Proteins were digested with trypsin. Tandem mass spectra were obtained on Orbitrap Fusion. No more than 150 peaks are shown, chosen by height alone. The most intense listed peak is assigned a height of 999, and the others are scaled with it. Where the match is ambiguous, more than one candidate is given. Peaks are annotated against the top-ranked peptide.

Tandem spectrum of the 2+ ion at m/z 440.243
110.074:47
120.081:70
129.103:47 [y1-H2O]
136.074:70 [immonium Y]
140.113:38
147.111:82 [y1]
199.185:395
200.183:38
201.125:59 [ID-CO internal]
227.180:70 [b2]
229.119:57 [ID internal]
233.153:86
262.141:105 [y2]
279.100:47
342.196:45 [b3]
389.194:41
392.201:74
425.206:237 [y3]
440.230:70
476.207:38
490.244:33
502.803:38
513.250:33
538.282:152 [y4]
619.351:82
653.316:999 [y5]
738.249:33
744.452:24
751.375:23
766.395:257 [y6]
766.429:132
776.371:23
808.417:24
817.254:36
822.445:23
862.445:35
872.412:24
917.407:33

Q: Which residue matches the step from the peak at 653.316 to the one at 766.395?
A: gap=113.079; residue=leucine or isoleucine (L/I); residue mass=113.084

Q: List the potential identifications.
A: LIDLYDK (prob. 98%)